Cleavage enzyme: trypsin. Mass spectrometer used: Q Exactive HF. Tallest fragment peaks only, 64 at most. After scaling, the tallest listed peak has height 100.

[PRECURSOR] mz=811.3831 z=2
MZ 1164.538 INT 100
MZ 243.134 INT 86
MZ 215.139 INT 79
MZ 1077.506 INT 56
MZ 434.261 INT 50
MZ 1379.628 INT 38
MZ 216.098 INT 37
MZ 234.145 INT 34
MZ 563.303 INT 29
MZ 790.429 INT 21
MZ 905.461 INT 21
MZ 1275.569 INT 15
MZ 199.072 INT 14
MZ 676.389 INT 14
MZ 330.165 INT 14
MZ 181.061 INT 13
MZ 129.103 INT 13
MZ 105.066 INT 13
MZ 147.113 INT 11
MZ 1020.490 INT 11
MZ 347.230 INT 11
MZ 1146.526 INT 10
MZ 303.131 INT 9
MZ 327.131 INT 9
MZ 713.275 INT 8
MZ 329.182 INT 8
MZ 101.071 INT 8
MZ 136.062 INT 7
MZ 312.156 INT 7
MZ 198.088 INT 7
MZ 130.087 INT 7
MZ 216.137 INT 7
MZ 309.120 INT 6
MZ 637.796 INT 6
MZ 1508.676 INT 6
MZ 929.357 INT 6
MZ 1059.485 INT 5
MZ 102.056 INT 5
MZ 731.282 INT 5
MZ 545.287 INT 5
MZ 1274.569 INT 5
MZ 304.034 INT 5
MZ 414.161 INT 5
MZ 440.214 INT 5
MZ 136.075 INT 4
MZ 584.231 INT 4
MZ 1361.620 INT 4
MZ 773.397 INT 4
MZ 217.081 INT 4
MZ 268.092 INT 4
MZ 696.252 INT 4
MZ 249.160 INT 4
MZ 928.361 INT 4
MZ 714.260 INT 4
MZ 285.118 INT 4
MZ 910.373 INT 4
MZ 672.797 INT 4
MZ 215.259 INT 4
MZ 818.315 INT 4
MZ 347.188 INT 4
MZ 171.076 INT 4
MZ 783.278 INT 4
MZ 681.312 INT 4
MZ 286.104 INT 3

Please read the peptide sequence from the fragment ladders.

The 2+ precursor ion, m/z 811.3831, has neutral mass 1620.752 Da.

Series: y; read from: C-terminus; start: water plus a proton (19.018):
y1 147.113: +128.095 = K
y2 234.145: +87.032 = S
y3 347.230: +113.085 = L/I
y4 434.261: +87.031 = S
y5 563.303: +129.042 = E
y6 676.389: +113.086 = L/I
y7 790.429: +114.040 = N
y8 905.461: +115.032 = D
y9 1020.490: +115.029 = D
y10 1077.506: +57.016 = G
y11 1164.538: +87.032 = S
y13 1379.628: +215.090 = maybe N + T, or Q + S; order not shown
y14 1508.676: +129.048 = E
Step from the last y ion to MH+: 113.08 = L/I

The b series goes from the N-terminus, and its starting value is a proton (1.007):
b2 243.134: +242.127 = maybe E + L/I, or K + N; order not shown
b3 330.165: +87.031 = S

Joining the ladders at b 330.165 and y 1164.538: 128.06 = Q

The matched peptide reads IESQSGDDNLESLSK and has a calculated mass of 1620.748 Da. Telling L from I takes more than these masses.

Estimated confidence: confident, 99%
Assignments: 147.11 y1; 234.15 y2; 347.23 y3; 434.26 y4; 563.30 y5; 676.39 y6; 790.43 y7; 905.46 y8; 1020.49 y9; 1077.51 y10; 1164.54 y11; 1379.63 y13; 1508.68 y14; 243.13 b2; 330.17 b3; 129.10 y1-18; 130.09 y1-17; 216.14 y2-18; 773.40 y7-17; 1146.53 y11-18; 1275.57 y12-17; 637.80 y12-18^2; 1361.62 y13-18; 681.31 y13-18^2; 312.16 b3-18; 440.21 b4-18; 928.36 b9-18; 929.36 b9-17; 215.14 a2; 198.09 internal-SQ-18; 199.07 internal-ES-18; 216.10 internal-SQ; 217.08 internal-ES; 285.12 internal-SQS-18; 303.13 internal-SQS; 101.07 Imm-Q; 102.06 Imm-E